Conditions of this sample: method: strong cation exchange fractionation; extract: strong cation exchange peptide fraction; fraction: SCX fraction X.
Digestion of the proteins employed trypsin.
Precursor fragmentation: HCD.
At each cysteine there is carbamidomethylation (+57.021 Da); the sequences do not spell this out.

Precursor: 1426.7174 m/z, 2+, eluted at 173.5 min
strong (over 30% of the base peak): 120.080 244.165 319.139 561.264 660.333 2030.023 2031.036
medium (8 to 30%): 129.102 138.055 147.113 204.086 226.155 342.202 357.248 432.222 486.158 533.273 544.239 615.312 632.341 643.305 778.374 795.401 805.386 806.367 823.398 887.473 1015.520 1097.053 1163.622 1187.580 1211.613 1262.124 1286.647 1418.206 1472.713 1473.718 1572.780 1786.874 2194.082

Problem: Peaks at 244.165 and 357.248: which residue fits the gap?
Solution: The two peaks differ by 113.083; this matches leucine or isoleucine (L/I), residue mass 113.084.

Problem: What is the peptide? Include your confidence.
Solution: NGFLEVYPFTLVADVNADRNMEIPK, very strong, 99%

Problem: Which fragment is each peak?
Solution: imm F at 120.080, y1-H2O at 129.102, y1 at 147.113, y2-H2O at 226.155, y2 at 244.165, b3 at 319.139, internal LEV at 342.202, y3 at 357.248, b4 at 432.222, a5 at 533.273, b5-NH3 at 544.239, b5 at 561.264, a6 at 632.341, b6-NH3 at 643.305, b6 at 660.333, a7 at 795.401, b7-H2O at 805.386, b7-NH3 at 806.367, b7 at 823.398, y7 at 887.473, y18++ at 1015.520, y19++ at 1097.053, y10 at 1187.580, y11 at 1286.647, parent-NH3++ at 1418.206, y13 at 1472.713, y13 isotope at 1473.718, y18 at 2030.023, y18 isotope at 2031.036

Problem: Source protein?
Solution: Gamma-interferon-inducible protein 16 (IFI16, Q16666), residues 639 to 663.

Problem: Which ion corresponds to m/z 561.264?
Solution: m/z 561.264 represents b5, namely the first 5 residues (NGFLE), charge 1+.

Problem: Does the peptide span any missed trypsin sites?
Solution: Yes; the enzyme missed 1, after R19.

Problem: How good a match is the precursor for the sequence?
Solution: Since the calculated m/z is 1426.7180, the error works out to -0.4 ppm.